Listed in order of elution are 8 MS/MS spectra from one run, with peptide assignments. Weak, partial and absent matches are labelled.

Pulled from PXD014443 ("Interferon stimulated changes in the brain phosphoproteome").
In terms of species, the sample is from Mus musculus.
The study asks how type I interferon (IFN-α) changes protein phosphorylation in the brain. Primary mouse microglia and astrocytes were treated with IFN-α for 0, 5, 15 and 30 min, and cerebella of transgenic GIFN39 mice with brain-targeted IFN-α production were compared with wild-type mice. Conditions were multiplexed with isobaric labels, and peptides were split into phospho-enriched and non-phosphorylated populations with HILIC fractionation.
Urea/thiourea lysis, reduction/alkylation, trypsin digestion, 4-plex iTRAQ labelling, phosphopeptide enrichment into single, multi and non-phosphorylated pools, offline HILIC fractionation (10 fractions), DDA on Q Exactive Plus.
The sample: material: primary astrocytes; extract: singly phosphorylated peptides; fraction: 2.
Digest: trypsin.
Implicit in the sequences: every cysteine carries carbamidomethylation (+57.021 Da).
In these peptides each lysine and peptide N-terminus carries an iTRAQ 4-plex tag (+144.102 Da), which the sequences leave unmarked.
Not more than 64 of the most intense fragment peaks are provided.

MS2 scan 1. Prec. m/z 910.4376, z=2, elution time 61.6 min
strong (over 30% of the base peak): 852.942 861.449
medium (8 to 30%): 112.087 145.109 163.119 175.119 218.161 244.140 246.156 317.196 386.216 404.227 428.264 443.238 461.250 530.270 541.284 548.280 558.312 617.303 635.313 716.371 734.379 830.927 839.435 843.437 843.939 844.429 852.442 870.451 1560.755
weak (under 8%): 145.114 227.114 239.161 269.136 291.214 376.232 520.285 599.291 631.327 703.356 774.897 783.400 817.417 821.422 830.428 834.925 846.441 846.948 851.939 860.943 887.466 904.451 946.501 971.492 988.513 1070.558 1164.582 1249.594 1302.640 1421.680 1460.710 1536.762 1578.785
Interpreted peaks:
- 175.119: y1 +R
- 246.156: b1 +T
- 317.196: b2 +A
- 404.227: b3 +S
- 461.250: b4 +G
- 548.280: b5 +S
- 635.313: b6 +S
- 734.379: b7 +V
- 1164.582: b11
- 244.140: y2-H3PO4
- 558.312: y5-H3PO4
- 887.466: y8-H3PO4
- 988.513: y9-H3PO4
- 631.327: y12-H3PO4^2
- 703.356: y14-H3PO4^2
- 386.216: b3-H2O
- 443.238: b4-H2O
- 530.270: b5-H2O
- 617.303: b6-H2O
- 716.371: b7-H2O
- 817.417: b8-H2O
- 904.451: b9-H2O
- 218.161: a1
- 376.232: a3
- 520.285: a5
- 861.449: precursor-H3PO4^2
- 112.087: immonium R-NH3
- 145.109: tag ion
Peptide: TASGSSVTSLEGTRS(ph)R (fairly confident); else TASGSSVTSLEGT(ph)RSR (doubtful)
The peaks do not settle the modification site.
PTMs: phosphorylation on S15 | Chemical formula: C66[13C]3H123N23[15N]O31P | Backbone bonds with an ion: 9 of 15 | Measured neutral mass: 1818.861 Da

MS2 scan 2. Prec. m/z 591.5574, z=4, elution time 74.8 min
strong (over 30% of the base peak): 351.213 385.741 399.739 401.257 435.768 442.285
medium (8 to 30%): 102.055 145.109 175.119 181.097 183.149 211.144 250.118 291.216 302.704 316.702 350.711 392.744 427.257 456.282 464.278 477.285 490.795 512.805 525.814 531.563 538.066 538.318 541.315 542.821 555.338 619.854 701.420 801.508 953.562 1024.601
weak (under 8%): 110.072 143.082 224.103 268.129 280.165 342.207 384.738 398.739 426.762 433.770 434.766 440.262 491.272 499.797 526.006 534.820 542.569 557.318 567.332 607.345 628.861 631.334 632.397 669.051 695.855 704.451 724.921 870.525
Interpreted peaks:
- 291.216: y1 +K
- 704.451: y5
- 801.508: y6 +P
- 401.257: y6^2
- 632.397: b3 +SKQ
- 316.702: b3^2
- 392.744: y6-NH3^2
- 870.525: y7-H3PO4
- 435.768: y7-H3PO4^2
- 534.820: y9-H3PO4^2
- 628.861: y11-H3PO4^2
- 701.420: b4-H3PO4
- 351.213: b4-H3PO4^2
- 399.739: b5-H3PO4^2
- 456.282: b6-H3PO4^2
- 499.797: b7-H3PO4^2
- 183.149: PI-CO internal
- 211.144: PI internal
- 145.109: tag ion
Peptide: SKQS(ph)PISTPTS(ph)PGSLRK (confident)
PTMs: phosphorylation on S4 and phosphorylation on S11 | Chemical formula: C87[13C]9H169N26[15N]3O35P2 | Backbone bonds with an ion: 4 of 16 | Measured neutral mass: 2362.200 Da

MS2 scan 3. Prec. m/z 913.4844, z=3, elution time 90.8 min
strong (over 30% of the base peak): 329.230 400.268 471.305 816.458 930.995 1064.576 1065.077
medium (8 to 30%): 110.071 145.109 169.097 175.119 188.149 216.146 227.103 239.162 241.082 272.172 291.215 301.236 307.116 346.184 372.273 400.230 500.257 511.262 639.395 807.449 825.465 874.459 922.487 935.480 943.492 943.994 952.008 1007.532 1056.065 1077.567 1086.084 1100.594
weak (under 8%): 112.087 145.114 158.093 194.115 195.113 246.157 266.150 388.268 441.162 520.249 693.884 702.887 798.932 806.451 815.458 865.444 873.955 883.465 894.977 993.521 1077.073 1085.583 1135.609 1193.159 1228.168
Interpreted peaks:
- 175.119: y1 +R
- 400.230: y3 +PQ
- 216.146: b1 +A
- 329.230: b2 +L
- 400.268: b3 +A
- 471.305: b4 +A
- 639.395: b6 +PA
- 158.093: y1-NH3
- 511.262: y4-H2O
- 1135.609: y9-H3PO4
- 952.008: y18-H3PO4^2
- 1085.583: y21-H3PO4^2
- 188.149: a1
- 301.236: a2
- 372.273: a3
- 266.150: PPA internal
- 112.087: immonium R-NH3
- 145.109: tag ion
Peptide: ALAAPAVPPAPGPPGPRS(ph)PQREPQR (fairly confident)
PTMs: phosphorylation on S18 | Chemical formula: C115[13C]3H193N37[15N]O35P | Backbone bonds with an ion: 7 of 24 | Measured neutral mass: 2737.431 Da

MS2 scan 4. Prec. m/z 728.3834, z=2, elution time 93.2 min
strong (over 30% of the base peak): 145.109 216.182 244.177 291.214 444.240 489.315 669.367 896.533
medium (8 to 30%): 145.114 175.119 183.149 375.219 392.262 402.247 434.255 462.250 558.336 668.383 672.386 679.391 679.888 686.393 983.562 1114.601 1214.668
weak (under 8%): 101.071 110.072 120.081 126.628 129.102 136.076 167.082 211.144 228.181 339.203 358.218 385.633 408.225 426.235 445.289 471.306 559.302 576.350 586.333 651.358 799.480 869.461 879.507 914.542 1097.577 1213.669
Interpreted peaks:
- 291.214: y1 +K
- 392.262: y2 +T
- 489.315: y3 +P
- 244.177: b1 +V
- 375.219: b2 +M
- 462.250: b3 +S
- 559.302: b4 +P
- 672.386: b5 +L
- 471.306: y3-H2O
- 558.336: y4-H3PO4
- 686.393: y5-H3PO4
- 799.480: y6-H3PO4
- 896.533: y7-H3PO4
- 983.562: y8-H3PO4
- 1114.601: y9-H3PO4
- 444.240: b3-H2O
- 869.461: b7-H3PO4
- 216.182: a1
- 434.255: a3
- 679.391: precursor-H3PO4^2
- 183.149: PL-CO internal
- 211.144: PL internal
- 339.203: PLQ internal
- 426.235: SPLQ internal
- 101.071: immonium Q
- 145.109: tag ion
- 679.888: precursor-H3PO4^2+i
Peptide: VMSPLQS(ph)PTK (confident)
PTMs: phosphorylation on S7 | Chemical formula: C55[13C]6H107N14[15N]2O20PS | Backbone bonds with an ion: 8 of 9 | Measured neutral mass: 1454.752 Da

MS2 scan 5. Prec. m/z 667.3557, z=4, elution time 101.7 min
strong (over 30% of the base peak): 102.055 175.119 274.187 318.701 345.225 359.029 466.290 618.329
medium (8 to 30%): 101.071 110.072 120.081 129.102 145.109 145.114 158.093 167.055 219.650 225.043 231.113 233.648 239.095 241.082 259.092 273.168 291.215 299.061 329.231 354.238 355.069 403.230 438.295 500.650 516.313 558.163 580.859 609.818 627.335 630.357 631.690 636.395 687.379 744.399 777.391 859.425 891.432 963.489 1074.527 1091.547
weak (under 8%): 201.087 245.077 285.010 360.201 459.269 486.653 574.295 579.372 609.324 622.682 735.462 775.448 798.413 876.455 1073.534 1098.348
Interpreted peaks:
- 175.119: y1 +R
- 274.187: y2 +V
- 403.230: y3 +E
- 516.313: y4 +L
- 630.357: y5 +N
- 744.399: y6 +N
- 859.425: y7 +D
- 329.231: b2 +LA
- 466.290: b3 +H
- 233.648: b3^2
- 579.372: b4 +L
- 636.395: b5 +G
- 318.701: b5^2
- 735.462: b6 +V
- 775.448: b12^2
- 798.413: b19^3
- 158.093: y1-NH3
- 438.295: a3
- 459.269: KGE internal
- 574.295: KGED internal
- 101.071: immonium Q
- 102.055: immonium E
- 110.072: immonium H
- 145.109: tag ion
Peptide: LAHLGVQIKGEDEEDNNLEVR (confident)
PTMs: only the fixed ones | Chemical formula: C108[13C]6H188N32[15N]2O39 | Backbone bonds with an ion: 13 of 20 | Measured neutral mass: 2665.394 Da

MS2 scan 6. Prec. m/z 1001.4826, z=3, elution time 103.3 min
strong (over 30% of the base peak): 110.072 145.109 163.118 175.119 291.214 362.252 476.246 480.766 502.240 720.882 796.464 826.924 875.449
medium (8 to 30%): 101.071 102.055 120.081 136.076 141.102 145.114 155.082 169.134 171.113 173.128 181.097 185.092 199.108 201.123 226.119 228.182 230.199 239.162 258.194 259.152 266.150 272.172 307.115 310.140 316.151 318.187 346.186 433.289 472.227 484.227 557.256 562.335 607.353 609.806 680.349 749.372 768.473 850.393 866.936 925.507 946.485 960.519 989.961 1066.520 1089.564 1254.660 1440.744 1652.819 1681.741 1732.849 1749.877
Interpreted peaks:
- 291.214: y1 +K
- 607.353: y4 +QST
- 1254.660: y9
- 1440.744: y11 +SV
- 720.882: y11^2
- 1652.819: y13 +PD
- 826.924: y13^2
- 1749.877: y14 +P
- 875.449: y14^2
- 946.485: y16^2 +AA
- 259.152: b1 +N
- 346.186: b2 +S
- 1732.849: y14-NH3
- 866.936: y14-NH3^2
- 502.240: b4-H3PO4
- 318.187: a2
- 266.150: APP internal
- 310.140: PPD internal
- 316.151: SLD internal
- 101.071: immonium Q
- 136.076: immonium Y
- 145.109: tag ion
Peptide: NSSS(ph)PVSLDAAPPDSVNVYRDQSTK (leaning); else NSS(ph)SPVSLDAAPPDSVNVYRDQSTK (doubtful)
The peaks do not settle the modification site.
Measured neutral mass: 3001.426 Da

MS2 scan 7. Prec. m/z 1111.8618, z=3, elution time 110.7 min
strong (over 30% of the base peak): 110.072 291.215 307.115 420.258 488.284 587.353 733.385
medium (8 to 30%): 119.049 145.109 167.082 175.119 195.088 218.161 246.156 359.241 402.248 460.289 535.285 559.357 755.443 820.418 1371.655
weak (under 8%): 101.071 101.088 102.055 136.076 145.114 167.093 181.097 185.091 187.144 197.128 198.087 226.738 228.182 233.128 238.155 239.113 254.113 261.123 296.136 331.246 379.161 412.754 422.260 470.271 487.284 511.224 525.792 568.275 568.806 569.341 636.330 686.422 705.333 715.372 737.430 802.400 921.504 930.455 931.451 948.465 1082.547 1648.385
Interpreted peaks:
- 291.215: y1 +K
- 420.258: y2 +E
- 535.285: y3 +D
- 636.330: y4 +T
- 733.385: y5 +P
- 820.418: y6 +S
- 1371.655: y10
- 246.156: b1 +T
- 359.241: b2 +L
- 488.284: b3 +E
- 587.353: b4 +V
- 686.422: b5 +V
- 931.451: b17^2
- 402.248: y2-H2O
- 715.372: y5-H2O
- 802.400: y6-H2O
- 470.271: b3-H2O
- 569.341: b4-H2O
- 755.443: b6-H3PO4
- 218.161: a1
- 331.246: a2
- 460.289: a3
- 559.357: a4
- 167.082: PS-H2O internal
- 167.093: GH-CO internal
- 185.091: PS internal
- 195.088: GH internal
- 233.128: PY-CO internal
- 239.113: HT internal
- 261.123: PY internal
- 296.136: GHT internal
- 379.161: YQS internal
- 101.071: immonium Q
- 102.055: immonium E
- 110.072: immonium H
- 136.076: immonium Y
- 145.109: tag ion
Peptide: TLEVVS(ph)PSQSVTGSAGHTPYYQSPTDEK (leaning); else TLEVVSPSQSVTGSAGHT(ph)PYYQSPTDEK (doubtful)
The peaks do not settle the modification site.
Measured neutral mass: 3332.564 Da

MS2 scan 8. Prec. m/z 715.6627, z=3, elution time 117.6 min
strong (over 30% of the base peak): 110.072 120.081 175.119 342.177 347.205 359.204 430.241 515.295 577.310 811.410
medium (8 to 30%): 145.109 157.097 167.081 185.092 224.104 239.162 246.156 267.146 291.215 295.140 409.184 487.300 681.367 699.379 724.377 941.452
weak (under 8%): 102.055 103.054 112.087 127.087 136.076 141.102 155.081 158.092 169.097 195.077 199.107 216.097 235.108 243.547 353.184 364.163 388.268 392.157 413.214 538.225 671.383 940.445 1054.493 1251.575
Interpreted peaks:
- 175.119: y1 +R
- 359.204: y3 +PS
- 430.241: y4 +A
- 577.310: y5 +F
- 724.377: y6 +F
- 811.410: y7 +S
- 940.445: y8 +E
- 1054.493: y9 +N
- 246.156: b1 +T
- 347.205: b2 +T
- 515.295: b4 +PA
- 699.379: b6 +PS
- 158.092: y1-NH3
- 342.177: y3-NH3
- 413.214: y4-NH3
- 1251.575: y12-H3PO4
- 681.367: b6-H2O
- 487.300: a4
- 671.383: a6
- 127.087: PG-CO internal
- 141.102: PA-CO internal
- 155.081: PG internal
- 157.097: PS-CO internal
- 167.081: PS-H2O internal
- 169.097: PA internal
- 185.092: PS internal
- 199.107: TP internal
- 235.108: SF internal
- 353.184: PAPS internal
- 102.055: immonium E
- 112.087: immonium R-NH3
- 120.081: immonium F
- 145.109: tag ion
Peptide: TTPAPSPGS(ph)ANESFFAPSR (fairly confident); else TTPAPS(ph)PGSANESFFAPSR (doubtful)
The peaks do not settle the modification site.
PTMs: phosphorylation on S9 | Chemical formula: C88[13C]3H138N24[15N]O33P | Backbone bonds with an ion: 12 of 18 | Measured neutral mass: 2143.966 Da